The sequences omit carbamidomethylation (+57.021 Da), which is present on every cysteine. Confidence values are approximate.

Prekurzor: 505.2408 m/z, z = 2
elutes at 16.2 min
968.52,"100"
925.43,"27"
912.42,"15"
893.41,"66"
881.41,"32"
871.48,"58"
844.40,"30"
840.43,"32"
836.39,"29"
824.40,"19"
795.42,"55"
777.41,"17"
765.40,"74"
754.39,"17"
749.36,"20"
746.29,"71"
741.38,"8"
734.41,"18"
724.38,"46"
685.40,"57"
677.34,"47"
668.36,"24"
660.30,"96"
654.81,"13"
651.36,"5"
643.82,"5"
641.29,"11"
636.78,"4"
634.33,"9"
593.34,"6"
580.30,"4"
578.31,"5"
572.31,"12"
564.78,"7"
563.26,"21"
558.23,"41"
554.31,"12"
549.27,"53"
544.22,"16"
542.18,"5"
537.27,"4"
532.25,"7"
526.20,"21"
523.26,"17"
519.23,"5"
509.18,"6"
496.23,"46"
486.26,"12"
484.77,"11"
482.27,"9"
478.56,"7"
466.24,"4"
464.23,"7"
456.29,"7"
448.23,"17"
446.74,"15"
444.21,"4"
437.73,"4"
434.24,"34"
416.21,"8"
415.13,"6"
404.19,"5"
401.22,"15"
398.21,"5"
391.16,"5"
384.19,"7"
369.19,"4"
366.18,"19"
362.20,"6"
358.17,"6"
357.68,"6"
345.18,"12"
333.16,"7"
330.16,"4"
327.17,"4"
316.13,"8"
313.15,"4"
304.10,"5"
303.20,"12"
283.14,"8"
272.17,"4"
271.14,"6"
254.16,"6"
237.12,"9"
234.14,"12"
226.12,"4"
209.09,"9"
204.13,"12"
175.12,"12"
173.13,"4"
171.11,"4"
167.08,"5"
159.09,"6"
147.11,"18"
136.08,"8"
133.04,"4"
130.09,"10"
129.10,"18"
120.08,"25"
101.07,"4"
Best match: QGFQDMGVK
Certainty: 99%
Close rivals: none found
Modifications: none; Formula: C43H68N12O14S; Calculated monoisotopic mass: 1008.4699 Da; Order taken from the database: G7-V8
Peak labels: 101.07 (a1), 120.08 (imm. F), 129.10 (y1-18), 130.09 (y1-17), 147.11 (y1), 303.20 (y3), 304.10 (internal DMG), 316.13 (b3-17), 330.16 (y6-18(2+)), 333.16 (b3), 391.16 (internal FQD), 404.19 (y7-17(2+)), 434.24 (y4), 496.23 (p-18(2+)), 532.25 (y5-17), 549.27 (y5), 558.23 (b5-18), 660.30 (y6-17), 746.29 (b7-18), 824.40 (y7), 881.41 (y8)

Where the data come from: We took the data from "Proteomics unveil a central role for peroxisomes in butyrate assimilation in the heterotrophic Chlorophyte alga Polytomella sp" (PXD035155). Biological source: Polytomella sp. SAG 198.80. Conditions of this sample: strain: SAG 198.80; material: cells; medium: HBP medium with butyrate (1 gC/L); time: exponential growth phase. The proteins underwent trypsin digestion. Note that the instrument was Q Exactive HF.